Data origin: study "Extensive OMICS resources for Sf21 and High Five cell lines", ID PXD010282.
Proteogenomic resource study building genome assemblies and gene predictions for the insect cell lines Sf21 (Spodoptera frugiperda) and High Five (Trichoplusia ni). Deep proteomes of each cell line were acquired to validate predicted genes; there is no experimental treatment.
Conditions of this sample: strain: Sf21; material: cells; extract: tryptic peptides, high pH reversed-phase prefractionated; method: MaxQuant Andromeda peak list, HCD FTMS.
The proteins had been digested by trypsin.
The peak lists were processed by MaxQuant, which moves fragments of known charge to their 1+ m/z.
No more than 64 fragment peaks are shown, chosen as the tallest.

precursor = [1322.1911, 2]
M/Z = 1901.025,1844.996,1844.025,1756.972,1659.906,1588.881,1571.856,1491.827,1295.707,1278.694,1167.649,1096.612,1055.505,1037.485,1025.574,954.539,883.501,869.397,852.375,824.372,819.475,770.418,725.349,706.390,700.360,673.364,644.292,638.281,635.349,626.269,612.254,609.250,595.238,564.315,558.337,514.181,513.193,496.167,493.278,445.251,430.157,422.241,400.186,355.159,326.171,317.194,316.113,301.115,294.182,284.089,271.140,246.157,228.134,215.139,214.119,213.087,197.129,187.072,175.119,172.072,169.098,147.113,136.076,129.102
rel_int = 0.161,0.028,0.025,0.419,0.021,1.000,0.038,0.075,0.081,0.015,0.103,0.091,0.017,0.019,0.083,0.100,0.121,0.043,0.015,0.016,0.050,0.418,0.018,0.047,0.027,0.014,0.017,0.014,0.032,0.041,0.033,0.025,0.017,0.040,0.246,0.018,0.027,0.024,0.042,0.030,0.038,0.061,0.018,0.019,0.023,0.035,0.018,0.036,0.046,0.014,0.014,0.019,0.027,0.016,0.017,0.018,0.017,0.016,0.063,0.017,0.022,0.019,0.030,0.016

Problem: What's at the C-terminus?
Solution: Arginine, symbol R.

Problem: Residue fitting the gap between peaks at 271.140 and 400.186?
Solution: Gap 129.046: glutamate (E), residue mass 129.043.

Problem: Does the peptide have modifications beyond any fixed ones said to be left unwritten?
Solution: None.

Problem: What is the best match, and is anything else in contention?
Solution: VNGEETLGSPAPPVQAAAALPDLQAAR [99%]

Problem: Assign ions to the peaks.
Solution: 175.119 is y1 | 246.157 is y2 | 317.194 is y3 | 445.251 is y4 | 558.337 is y5 | 673.364 is y6 | 770.418 is y7 | 883.501 is y8 | 954.539 is y9 | 1025.574 is y10 | 1096.612 is y11 | 1167.649 is y12 | 1295.707 is y13 | 1491.827 is y15 | 1588.881 is y16 | 1659.906 is y17 | 1756.972 is y18 | 1901.025 is y20 | 214.119 is b2 | 271.140 is b3 | 400.186 is b4 | 1055.505 is b11 | 1571.856 is y16-NH3 | 725.349 is b7-H2O | 869.397 is b9-H2O | 1037.485 is b11-H2O | 169.098 is internal PA | 172.072 is internal NG | 187.072 is internal GE | 197.129 is internal PV | 213.087 is internal PD | 215.139 is internal TL | 228.134 is internal VQ | 294.182 is internal PPV | 301.115 is internal NGE | 316.113 is internal GEE | 326.171 is internal LPD | 422.241 is internal PPVQ | 430.157 is internal NGEE | 493.278 is internal PPVQA | 564.315 is internal PPVQAA

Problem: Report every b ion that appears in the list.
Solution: b2, b3, b4 and b11.

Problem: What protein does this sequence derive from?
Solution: Laminin subunit alpha-2 isoform X1 (LOC118273145, A0A9R0ETU8, Spodoptera frugiperda), residues 2457 to 2483; it is shared, with other genes numbering 1.

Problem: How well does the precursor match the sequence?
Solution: Taking 1322.1905 as the calculated m/z, the error equals +0.5 ppm.